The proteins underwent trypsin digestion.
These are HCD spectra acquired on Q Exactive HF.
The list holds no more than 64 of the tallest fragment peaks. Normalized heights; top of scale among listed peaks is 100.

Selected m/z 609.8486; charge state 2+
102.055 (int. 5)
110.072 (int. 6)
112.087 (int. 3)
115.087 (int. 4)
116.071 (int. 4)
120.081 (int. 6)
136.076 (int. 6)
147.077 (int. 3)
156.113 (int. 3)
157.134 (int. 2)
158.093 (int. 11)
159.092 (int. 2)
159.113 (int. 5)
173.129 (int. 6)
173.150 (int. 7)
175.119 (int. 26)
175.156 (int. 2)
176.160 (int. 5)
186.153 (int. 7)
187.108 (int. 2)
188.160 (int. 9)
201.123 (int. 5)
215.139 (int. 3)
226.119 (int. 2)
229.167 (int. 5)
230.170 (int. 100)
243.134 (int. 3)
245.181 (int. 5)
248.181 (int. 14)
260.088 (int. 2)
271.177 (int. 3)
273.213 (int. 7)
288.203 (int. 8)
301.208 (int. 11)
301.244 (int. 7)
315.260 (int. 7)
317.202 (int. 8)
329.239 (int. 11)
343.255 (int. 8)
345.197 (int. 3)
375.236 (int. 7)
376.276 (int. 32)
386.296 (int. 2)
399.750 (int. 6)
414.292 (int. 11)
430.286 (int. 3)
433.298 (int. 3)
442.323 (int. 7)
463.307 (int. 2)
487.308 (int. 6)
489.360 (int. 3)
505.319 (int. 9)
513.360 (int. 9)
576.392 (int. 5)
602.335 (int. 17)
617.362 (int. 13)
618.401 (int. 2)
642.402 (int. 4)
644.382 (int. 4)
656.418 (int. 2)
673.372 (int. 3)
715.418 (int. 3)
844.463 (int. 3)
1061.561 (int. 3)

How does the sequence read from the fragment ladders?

The precursor is at m/z 609.8486, its charge is 2+, and its neutral mass is 1217.683 Da.

y series, reading in from the C-terminus, initial value water plus a proton (19.018):
y1 175.119: +156.101 = R
y2 288.203: +113.084 = L/I
y3 375.236: +87.033 = S
y5 617.362: +242.126 = maybe E + L/I; order not shown
Last y ion to MH+: 601.33 = tentatively W + W, after taking off the terminal +229.16

In the b series, reading runs from the N-terminus and begins at a proton (1.007):
b1 343.255: +342.248 = L/I with the terminal +229.16
b2 430.286: +87.031 = S
b3 487.308: +57.022 = G
b4 602.335: +115.027 = D
b5 715.418: +113.083 = L/I
b6 844.463: +129.045 = E
Final b -> MH+ less water: 356.22 = an unresolved gap

This spectrum was matched to [TMT6plex]-LSGDLESLR, which has a computed mass of 1217.682 Da. The mass differences alone cannot distinguish L from I.

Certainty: 0.99
Fragment assignments: 102.055 = immonium E | 112.087 = immonium R-17 | 158.093 = y1-17 | 175.119 = y1 | 230.170 = tag ion | 260.088 = int SGD | 271.177 = y2-17 | 288.203 = y2 | 315.260 = a1 | 343.255 = b1 | 375.236 = y3 | 430.286 = b2 | 487.308 = b3 | 602.335 = b4 | 617.362 = y5 | 715.418 = b5 | 844.463 = b6